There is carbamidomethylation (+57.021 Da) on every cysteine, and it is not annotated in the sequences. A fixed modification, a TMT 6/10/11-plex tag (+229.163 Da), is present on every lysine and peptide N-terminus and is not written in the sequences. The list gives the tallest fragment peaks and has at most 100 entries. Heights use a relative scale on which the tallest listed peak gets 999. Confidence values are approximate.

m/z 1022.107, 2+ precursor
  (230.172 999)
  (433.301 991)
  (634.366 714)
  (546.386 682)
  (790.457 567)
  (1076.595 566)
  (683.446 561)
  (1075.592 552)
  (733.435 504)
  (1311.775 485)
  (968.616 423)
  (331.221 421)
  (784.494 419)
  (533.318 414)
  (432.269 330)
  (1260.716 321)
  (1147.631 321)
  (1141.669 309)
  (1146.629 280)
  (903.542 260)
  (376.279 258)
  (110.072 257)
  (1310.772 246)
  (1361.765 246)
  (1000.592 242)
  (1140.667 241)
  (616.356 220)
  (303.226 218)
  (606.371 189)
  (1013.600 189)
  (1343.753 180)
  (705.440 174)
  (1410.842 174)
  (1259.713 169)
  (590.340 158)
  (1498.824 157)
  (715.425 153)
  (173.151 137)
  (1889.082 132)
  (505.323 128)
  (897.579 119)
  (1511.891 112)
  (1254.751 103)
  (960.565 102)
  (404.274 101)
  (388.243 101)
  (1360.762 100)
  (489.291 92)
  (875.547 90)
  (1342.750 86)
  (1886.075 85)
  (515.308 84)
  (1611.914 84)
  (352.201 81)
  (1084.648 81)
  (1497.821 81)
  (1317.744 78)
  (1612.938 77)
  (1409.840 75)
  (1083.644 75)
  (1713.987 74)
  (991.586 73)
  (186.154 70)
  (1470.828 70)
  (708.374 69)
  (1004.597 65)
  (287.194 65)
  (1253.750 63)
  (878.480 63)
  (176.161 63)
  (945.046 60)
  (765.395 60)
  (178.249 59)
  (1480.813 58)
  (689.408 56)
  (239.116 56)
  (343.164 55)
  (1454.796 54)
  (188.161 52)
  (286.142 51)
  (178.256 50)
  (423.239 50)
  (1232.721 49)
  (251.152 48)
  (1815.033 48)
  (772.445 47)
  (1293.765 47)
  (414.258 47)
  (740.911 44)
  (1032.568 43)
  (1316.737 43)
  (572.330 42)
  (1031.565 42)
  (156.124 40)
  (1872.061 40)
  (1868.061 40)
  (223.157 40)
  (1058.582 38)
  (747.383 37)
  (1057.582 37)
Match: TTTTVGLGDALTHLGK
Probability correct: 99%
Other contenders: nothing close
PTMs: only the fixed ones; Chemical formula: C84[13C]8H157N21[15N]2O28; Monoisotopic mass: 2042.1777 Da; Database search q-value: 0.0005; Organism: Desulfitobacterium hafniense; Measured neutral mass: 2042.199 Da; Residues the ladder does not order: none
Matched peaks: 110.072 is H immonium | 223.157 is internal HL-CO | 230.172 is intact tag | 239.116 is internal TH | 251.152 is internal HL | 286.142 is internal LGD | 303.226 is a1 | 331.221 is b1 | 343.164 is internal GLGD | 352.201 is internal LTH | 376.279 is y1 | 404.274 is a2 | 414.258 is b2-H2O | 423.239 is internal ALTH | 432.269 is b2 | 433.301 is y2 | 505.323 is a3 | 515.308 is b3-H2O | 533.318 is b3 | 546.386 is y3 | 606.371 is a4 | 616.356 is b4-H2O | 634.366 is b4 | 683.446 is y4 | 705.440 is a5 | 715.425 is b5-H2O | 733.435 is b5 | 772.445 is b6-H2O | 784.494 is y5 | 790.457 is b6 | 875.547 is a7 | 897.579 is y6 | 903.542 is b7 | 960.565 is b8 | 968.616 is y7 | 1013.600 is prec-NH3++ | 1057.582 is b9-H2O | 1058.582 is b9-H2O 13C | 1075.592 is b9 | 1076.595 is b9 13C | 1083.644 is y8 | 1084.648 is y8 13C | 1140.667 is y9 | 1141.669 is y9 13C | 1146.629 is b10 | 1147.631 is b10 13C | 1253.750 is y10 | 1259.713 is b11 | 1310.772 is y11 | 1342.750 is b12-H2O | 1360.762 is b12 | 1409.840 is y12 | 1497.821 is b13

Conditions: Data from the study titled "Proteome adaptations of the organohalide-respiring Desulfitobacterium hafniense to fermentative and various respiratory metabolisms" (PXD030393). The sample analysed here came from Desulfitobacterium hafniense DCB-2. Sample details: strain: DCB-2; material: cells; extract: OFF-Gel peptide fraction; fraction: 09. Digestion of the proteins employed trypsin. The measurements used Orbitrap Fusion Lumos as the mass spectrometer and HCD for fragmentation.